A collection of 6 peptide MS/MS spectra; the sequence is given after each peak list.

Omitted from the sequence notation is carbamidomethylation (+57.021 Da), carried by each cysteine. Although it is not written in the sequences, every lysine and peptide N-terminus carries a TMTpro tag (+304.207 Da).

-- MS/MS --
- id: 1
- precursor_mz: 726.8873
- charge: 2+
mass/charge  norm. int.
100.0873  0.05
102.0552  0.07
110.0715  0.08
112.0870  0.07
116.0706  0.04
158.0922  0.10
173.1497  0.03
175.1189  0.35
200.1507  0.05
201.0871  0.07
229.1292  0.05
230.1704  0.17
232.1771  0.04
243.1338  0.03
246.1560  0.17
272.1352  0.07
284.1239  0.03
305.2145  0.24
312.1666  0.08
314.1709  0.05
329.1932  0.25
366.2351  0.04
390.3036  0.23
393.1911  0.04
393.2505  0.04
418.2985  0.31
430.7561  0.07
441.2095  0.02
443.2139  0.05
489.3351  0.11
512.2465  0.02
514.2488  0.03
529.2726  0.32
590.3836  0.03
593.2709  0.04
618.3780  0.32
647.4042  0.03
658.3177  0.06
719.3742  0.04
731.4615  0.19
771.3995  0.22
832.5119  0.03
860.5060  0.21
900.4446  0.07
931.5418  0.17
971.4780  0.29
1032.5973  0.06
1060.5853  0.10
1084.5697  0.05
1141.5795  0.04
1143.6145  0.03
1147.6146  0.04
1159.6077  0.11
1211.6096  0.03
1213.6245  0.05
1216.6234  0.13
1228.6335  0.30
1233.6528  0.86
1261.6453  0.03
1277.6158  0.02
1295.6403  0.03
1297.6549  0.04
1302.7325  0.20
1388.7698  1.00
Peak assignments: {"175.12": "y1", "246.16": "y2", "393.19": "y3", "593.27": "y5", "418.30": "b1", "489.34": "b2", "618.38": "b3", "731.46": "b4", "860.51": "b5", "931.54": "b6", "1060.59": "b7", "158.09": "y1-NH3", "229.13": "y2-NH3", "329.19": "y3-CH4SO", "529.27": "y5-CH4SO", "658.32": "y6-CH4SO", "771.40": "y7-CH4SO", "900.44": "y8-CH4SO", "971.48": "y9-CH4SO", "1143.61": "b8-CH4SO", "390.30": "a1", "590.38": "a3", "832.51": "a5", "314.17": "int. AEI", "443.21": "int. AEIE", "102.06": "immonium E", "112.09": "immonium R-NH3", "305.21": "intact tag"}
First choice: IAEIEAEM(+15.99)AR (very strong, 99%)

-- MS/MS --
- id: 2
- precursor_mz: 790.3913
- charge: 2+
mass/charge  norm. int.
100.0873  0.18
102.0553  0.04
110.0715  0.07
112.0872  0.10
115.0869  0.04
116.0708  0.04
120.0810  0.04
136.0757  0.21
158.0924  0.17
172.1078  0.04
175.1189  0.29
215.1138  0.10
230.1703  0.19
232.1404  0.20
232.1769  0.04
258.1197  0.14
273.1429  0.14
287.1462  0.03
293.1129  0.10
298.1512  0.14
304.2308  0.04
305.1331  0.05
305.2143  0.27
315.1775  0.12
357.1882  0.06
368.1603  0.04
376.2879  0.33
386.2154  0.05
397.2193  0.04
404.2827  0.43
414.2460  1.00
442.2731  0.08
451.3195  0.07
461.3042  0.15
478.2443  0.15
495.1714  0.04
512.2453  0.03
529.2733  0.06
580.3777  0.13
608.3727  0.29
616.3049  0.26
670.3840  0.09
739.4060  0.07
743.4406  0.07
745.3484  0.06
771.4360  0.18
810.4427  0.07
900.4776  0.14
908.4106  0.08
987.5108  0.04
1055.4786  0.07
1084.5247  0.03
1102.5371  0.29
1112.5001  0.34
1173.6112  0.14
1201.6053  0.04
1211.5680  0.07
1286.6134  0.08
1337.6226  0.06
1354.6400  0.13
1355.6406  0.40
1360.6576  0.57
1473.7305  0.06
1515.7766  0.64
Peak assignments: {"175.12": "y1", "232.14": "y2", "478.24": "y4", "404.28": "b1", "461.30": "b2", "608.37": "b3", "771.44": "b4", "900.48": "b5", "987.51": "b6", "1102.54": "b7", "1201.61": "b8", "158.09": "y1-NH3", "215.11": "y2-NH3", "315.18": "y3-CH4SO", "414.25": "y4-CH4SO", "529.27": "y5-CH4SO", "616.30": "y6-CH4SO", "745.35": "y7-CH4SO", "908.41": "y8-CH4SO", "1055.48": "y9-CH4SO", "1112.50": "y10-CH4SO", "1084.52": "b7-H2O", "376.29": "a1", "580.38": "a3", "743.44": "a4", "1173.61": "a8", "368.16": "int. GFY", "495.17": "int. YESD", "102.06": "immonium E", "112.09": "immonium R-NH3", "120.08": "immonium F", "136.08": "immonium Y", "305.21": "intact tag"}
First choice: VGFYESDVM(+15.99)GR (very strong, 99%)

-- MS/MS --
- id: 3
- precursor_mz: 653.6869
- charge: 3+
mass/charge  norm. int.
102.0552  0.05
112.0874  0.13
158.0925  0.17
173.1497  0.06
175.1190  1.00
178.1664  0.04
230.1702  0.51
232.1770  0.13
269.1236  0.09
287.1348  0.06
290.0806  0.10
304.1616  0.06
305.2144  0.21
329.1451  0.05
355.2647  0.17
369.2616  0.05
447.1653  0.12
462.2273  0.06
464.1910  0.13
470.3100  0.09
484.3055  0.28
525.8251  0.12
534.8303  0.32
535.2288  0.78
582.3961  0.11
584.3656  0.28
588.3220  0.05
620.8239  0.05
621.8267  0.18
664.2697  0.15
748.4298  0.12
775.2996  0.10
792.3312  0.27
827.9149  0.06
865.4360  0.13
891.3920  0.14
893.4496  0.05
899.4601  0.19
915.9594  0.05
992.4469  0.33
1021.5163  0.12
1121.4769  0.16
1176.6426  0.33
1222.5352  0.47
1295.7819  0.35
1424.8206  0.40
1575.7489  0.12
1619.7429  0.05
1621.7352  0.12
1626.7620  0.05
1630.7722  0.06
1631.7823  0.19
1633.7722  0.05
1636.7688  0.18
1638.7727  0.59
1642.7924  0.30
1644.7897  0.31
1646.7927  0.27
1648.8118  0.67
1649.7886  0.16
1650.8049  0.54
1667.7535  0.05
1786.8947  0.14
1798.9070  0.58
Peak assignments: {"175.12": "y1", "304.16": "y2", "464.19": "y3", "535.23": "y4", "664.27": "y5", "792.33": "y6", "891.39": "y7", "992.45": "y8", "1121.48": "y9", "1222.54": "y10", "369.26": "b1++", "484.31": "b3++", "534.83": "b4++", "584.37": "b5++", "1295.78": "b6", "1424.82": "b7", "748.43": "b8++", "158.09": "y1-NH3", "287.13": "y2-NH3", "447.17": "y3-NH3", "775.30": "y6-NH3", "525.83": "b4-H2O++", "290.08": "int. CE", "329.15": "int. QEA", "102.06": "immonium E", "112.09": "immonium R-NH3", "305.21": "intact tag"}
First choice: KTETVQEACER (very strong, 99%)

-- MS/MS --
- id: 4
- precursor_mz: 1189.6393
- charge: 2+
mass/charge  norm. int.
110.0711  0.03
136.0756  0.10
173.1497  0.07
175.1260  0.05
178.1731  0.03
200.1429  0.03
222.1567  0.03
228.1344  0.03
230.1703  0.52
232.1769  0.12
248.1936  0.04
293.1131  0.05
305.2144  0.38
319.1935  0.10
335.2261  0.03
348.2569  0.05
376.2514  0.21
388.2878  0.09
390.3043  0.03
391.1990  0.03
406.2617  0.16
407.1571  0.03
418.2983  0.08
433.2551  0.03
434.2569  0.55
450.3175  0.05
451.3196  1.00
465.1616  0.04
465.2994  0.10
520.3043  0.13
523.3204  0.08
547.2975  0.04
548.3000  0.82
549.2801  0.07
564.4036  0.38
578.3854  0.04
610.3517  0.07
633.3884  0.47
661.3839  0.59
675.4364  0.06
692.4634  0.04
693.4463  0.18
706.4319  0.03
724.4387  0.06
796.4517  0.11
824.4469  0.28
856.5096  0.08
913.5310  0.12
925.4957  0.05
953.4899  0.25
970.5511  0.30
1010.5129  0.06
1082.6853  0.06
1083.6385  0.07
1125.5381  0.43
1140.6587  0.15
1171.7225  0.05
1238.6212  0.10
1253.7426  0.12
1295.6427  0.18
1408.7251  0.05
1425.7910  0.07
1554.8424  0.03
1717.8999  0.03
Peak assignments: {"451.32": "y1", "564.40": "y2", "693.45": "y3", "856.51": "y4", "913.53": "y5", "970.55": "y6", "1083.64": "y7", "1140.66": "y8", "1253.74": "y9", "1425.79": "y11", "1554.84": "y12", "1717.90": "y13", "434.26": "b1", "548.30": "b2", "661.38": "b3", "824.45": "b4", "953.49": "b5", "1010.51": "b6", "1125.54": "b7", "1238.62": "b8", "1295.64": "b9", "1408.73": "b10", "675.44": "y3-H2O", "406.26": "a1", "520.30": "a2", "633.39": "a3", "796.45": "a4", "925.50": "a5", "228.13": "int. NI", "293.11": "int. YE", "391.20": "int. NIY", "407.16": "int. GGYE", "465.16": "int. YEGD", "136.08": "immonium Y", "305.21": "intact tag"}
First choice: ENIYEGDLGLGGYELK (very strong, 99%)

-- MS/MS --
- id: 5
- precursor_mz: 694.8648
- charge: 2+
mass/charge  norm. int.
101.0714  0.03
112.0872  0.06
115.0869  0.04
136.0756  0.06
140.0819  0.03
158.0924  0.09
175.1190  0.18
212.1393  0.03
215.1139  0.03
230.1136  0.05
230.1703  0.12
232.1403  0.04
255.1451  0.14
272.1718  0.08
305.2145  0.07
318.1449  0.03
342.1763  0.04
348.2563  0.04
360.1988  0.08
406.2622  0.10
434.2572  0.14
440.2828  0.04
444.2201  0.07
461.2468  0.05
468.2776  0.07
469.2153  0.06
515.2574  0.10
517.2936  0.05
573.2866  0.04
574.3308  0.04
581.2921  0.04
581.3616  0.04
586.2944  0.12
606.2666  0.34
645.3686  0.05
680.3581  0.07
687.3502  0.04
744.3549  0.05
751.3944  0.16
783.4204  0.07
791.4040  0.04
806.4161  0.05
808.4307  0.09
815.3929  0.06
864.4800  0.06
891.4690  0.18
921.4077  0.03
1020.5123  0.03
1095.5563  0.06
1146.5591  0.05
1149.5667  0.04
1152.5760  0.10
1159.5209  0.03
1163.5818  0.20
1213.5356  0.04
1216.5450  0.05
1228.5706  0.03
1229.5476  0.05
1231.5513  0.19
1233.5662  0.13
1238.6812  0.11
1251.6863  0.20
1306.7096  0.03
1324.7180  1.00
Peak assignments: {"175.12": "y1", "232.14": "y2", "360.20": "y3", "461.25": "y4", "574.33": "y5", "645.37": "y6", "808.43": "y7", "434.26": "b1", "581.29": "b2", "744.35": "b3", "815.39": "b4", "158.09": "y1-NH3", "215.11": "y2-NH3", "444.22": "y4-NH3", "791.40": "y7-NH3", "891.47": "y8-CH4SO", "517.29": "b2-CH4SO", "680.36": "b3-CH4SO", "751.39": "b4-CH4SO", "864.48": "b5-CH4SO", "406.26": "a1", "101.07": "immonium Q", "112.09": "immonium R-NH3", "136.08": "immonium Y", "305.21": "intact tag"}
First choice: EM(+15.99)YALTQGR (very strong, 99%)

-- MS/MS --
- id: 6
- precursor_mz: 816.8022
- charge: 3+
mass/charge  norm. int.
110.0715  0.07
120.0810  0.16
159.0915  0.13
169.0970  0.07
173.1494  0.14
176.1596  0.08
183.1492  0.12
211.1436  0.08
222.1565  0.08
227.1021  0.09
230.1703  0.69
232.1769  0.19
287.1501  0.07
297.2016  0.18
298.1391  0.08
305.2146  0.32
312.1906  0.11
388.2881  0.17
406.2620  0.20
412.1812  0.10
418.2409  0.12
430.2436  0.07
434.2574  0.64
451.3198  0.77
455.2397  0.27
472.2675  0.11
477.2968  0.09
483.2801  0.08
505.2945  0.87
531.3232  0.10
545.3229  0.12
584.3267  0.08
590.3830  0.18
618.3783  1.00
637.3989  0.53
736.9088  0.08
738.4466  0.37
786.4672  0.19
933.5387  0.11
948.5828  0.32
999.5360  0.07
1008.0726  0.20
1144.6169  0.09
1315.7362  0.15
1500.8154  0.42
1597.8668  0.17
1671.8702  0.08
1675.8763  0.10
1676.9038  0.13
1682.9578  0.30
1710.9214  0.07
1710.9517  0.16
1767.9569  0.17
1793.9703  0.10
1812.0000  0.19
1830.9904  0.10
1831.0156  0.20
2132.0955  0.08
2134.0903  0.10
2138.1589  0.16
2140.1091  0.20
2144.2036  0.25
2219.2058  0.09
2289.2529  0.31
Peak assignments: {"451.32": "y1", "637.40": "y2", "738.45": "y3", "948.58": "y5", "1831.02": "y13", "1008.07": "y15++", "434.26": "b1", "505.29": "b2", "618.38": "b3", "786.47": "b5", "933.54": "b6", "545.32": "b7++", "1315.74": "b9", "1500.82": "b11", "1597.87": "b12", "1710.95": "b13", "1812.00": "b14", "999.54": "b15++", "406.26": "a1", "477.30": "a2", "590.38": "a3", "1682.96": "a13", "169.10": "int. PA", "183.15": "int. LP-CO", "211.14": "int. LP", "227.10": "int. PE", "298.14": "int. PEA", "312.19": "int. PLT", "412.18": "int. PEAN", "472.27": "int. PAFR", "120.08": "immonium F", "159.09": "immonium W", "305.21": "intact tag"}
First choice: EALPAFRPEANPLTWK (very strong, 99%)

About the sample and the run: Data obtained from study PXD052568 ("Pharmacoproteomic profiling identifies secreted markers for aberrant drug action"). The sample was taken from Homo sapiens. The study profiled the effects of 46 drugs and 8 tool compounds with different levels of liver-injury concern on the secretome of HepaRG hepatocyte-like cells, using TMT-based proteomics. Intracellular thermal proteome profiling was used to link dysregulated mechanisms to extracellular markers. Cleaved with trypsin.